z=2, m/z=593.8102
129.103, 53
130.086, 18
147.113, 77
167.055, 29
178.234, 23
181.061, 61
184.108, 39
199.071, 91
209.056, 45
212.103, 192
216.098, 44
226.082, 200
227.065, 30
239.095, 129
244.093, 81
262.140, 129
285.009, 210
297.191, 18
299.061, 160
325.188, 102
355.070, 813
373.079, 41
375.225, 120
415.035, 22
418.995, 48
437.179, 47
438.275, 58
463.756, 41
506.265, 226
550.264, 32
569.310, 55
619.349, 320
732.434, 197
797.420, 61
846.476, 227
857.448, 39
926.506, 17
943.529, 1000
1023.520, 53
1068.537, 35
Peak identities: 147.113 [y1 +K], 262.140 [y2 +D], 375.225 [y3 +L], 506.265 [y4 +M], 619.349 [y5 +L], 732.434 [y6 +I], 846.476 [y7 +N], 943.529 [y8 +P], 244.093 [b2 +EN], 129.103 [y1-18], 130.086 [y1-17], 926.506 [y8-17], 463.756 [y8-17^2+], 226.082 [b2-18], 227.065 [b2-17], 437.179 [b4-18], 550.264 [b5-18], 216.098 [a2], 184.108 [int. NP-28], 212.103 [int. NP], 325.188 [int. PNI], 438.275 [int. PNIL], 569.310 [int. PNILM]
Top hit: ENPNILMLDK
Confidence: 0.99
Formula: C51H87N13O17S | Theoretical neutral mass: 1185.6064 Da | Mass error: -0.4 ppm | Bond coverage: 8 of 9 | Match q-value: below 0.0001 | From protein: peptidylprolyl isomerase (LOC113493388, A0A7E5VFS7) | Protein positions: 462-471 | Taxon: Trichoplusia ni

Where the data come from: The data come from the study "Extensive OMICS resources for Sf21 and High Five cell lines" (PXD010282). Organisms in this study: Spodoptera frugiperda and Trichoplusia ni. Experimental condition: strain: High Five; material: cells; extract: tryptic peptides, high pH reversed-phase prefractionated; method: MaxQuant Andromeda peak list, HCD FTMS. Protein digestion was performed with trypsin. Fragment peaks have been charge-reduced to 1+ wherever their charge could be determined.